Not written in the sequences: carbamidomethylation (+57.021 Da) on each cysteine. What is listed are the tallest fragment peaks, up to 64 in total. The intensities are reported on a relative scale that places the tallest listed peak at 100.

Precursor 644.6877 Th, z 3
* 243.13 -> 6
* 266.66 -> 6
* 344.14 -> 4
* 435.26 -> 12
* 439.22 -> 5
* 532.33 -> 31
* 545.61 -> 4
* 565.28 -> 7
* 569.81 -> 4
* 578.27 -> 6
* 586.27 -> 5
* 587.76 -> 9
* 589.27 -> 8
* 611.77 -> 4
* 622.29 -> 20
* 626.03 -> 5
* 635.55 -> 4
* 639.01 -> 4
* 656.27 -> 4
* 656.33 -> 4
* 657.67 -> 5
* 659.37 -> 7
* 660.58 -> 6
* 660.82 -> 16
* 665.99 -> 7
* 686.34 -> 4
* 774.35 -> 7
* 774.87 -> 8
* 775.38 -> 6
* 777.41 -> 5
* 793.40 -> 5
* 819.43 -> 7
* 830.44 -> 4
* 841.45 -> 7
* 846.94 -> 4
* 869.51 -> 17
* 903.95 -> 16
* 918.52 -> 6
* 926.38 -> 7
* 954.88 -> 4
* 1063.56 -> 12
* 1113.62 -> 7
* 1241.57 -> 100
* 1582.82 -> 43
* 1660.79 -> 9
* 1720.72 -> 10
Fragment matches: {"659.37": "y6", "869.51": "y8", "435.26": "y8(2+)", "1113.62": "y10", "819.43": "b7", "1063.56": "b9", "639.01": "precursor-NH3(3+)"}
Interpretation: EKYGVEIPFPIIADVNK
Certainty: tentative, 60%
Could also be: anything else - tentative, 40%
Observed mass: 1931.041 Da

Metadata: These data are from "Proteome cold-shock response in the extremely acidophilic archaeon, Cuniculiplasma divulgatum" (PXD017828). The biological material was derived from Cuniculiplasma divulgatum. Recorded for this sample: strain: S5 (JCM 30642T); material: cells; medium: modified DSMZ medium 88. The peptides result from digestion with trypsin.